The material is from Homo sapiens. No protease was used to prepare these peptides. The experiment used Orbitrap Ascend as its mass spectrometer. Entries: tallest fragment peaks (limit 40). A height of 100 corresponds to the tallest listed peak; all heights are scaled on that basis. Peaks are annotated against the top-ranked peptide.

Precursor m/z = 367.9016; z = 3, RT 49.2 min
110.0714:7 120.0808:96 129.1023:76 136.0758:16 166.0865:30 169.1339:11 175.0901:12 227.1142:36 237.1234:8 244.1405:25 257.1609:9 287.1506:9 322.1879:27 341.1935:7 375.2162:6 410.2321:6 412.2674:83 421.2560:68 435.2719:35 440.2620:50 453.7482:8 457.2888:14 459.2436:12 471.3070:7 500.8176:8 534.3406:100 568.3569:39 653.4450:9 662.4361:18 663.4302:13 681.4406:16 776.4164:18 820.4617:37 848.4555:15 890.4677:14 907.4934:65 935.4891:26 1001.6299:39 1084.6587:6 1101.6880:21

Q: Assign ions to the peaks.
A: imm. F 120.0808; b2-NH3 227.1142; b2 244.1405; y2-NH3 257.1609; b3 341.1935; a4 412.2674; y3 421.2560; b4 440.2620; y4 534.3406; b5 568.3569; a6 653.4450; y5 662.4361; b6-H2O 663.4302; b6 681.4406; precursor 1101.6880

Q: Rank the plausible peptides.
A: SRPVKLFRV
Reliability: confident

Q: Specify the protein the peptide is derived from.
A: Splicing factor 3B subunit 3 (SF3B3, Q15393), residues 696 to 704.

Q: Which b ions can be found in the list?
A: b2, b3, b4, b5 and b6.

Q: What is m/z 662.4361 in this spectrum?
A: The signal at m/z 662.4361 corresponds to y5, namely the last 5 residues (KLFRV), charge 1+.